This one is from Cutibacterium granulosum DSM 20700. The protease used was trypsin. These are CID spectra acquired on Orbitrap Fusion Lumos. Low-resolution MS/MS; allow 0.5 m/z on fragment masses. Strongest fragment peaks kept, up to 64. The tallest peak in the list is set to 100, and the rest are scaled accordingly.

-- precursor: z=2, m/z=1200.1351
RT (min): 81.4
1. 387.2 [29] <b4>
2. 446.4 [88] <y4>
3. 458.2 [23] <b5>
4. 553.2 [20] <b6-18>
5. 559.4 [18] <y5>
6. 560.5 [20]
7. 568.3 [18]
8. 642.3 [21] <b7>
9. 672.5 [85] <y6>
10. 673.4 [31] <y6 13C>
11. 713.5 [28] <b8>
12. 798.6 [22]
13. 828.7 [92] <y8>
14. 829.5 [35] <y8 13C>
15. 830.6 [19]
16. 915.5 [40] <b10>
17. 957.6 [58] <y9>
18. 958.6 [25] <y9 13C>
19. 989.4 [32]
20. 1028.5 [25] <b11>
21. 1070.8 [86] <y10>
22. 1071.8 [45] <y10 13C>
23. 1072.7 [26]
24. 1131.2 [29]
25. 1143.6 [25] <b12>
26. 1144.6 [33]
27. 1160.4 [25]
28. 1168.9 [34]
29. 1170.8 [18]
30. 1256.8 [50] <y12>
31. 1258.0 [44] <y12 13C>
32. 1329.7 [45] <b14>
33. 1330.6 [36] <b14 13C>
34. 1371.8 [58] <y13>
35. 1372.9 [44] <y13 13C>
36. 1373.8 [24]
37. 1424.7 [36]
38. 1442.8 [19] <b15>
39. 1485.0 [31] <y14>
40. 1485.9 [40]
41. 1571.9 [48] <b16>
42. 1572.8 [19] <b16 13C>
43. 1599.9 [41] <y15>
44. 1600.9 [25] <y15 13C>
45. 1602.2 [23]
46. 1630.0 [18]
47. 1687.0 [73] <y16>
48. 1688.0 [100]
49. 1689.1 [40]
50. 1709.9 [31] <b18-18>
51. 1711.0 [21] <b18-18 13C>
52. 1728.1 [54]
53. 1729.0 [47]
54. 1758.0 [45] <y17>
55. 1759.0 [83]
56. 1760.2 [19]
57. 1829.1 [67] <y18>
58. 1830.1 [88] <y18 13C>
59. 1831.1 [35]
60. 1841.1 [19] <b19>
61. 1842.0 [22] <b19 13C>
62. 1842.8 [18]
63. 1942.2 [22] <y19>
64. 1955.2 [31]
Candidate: VGDDAIAASDIDSVLEGVLLN(+0.98)LAK (prob. 90%)
PTMs: deamidation on N21
Elemental formula: C104H175N25O39
Monoisotopic mass: 2398.2479 Da
Precursor mass error: +3.2 ppm
Explained intensity: 66%
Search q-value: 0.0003
Precursor neutral mass: 2398.256 Da